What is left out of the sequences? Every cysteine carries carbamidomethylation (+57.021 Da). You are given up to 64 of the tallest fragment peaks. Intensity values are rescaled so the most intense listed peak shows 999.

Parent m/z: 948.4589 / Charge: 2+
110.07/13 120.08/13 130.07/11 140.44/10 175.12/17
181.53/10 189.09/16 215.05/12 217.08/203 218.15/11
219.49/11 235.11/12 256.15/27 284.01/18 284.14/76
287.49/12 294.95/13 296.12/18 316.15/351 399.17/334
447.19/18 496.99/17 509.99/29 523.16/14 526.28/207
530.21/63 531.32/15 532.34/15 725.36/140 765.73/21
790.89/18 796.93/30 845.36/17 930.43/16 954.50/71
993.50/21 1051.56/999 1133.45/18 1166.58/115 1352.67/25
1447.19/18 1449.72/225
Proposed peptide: SEVMPWDPPYYSGVIR
Reliability: 99%
Alternatives: -
Modified residues: none
Protein: Mitochondrial intermediate peptidase (MIPEP, Q99797)
Location: 351-366
Taxon: Homo sapiens
Matched peaks:
y1	175.12
y5	531.32
y8	954.50
y9	1051.56
y9++	526.28
y10	1166.58
y11	1352.67
y12	1449.72
y12++	725.36
y13++	790.89
b2	217.08
b3	316.15
b4	447.19
b7	845.36
a2	189.09
internal PW-CO	256.15
internal PW	284.14
internal PWD	399.17
internal MPWD	530.21

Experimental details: The sample was sourced from Homo sapiens. Fragmentation method: HCD.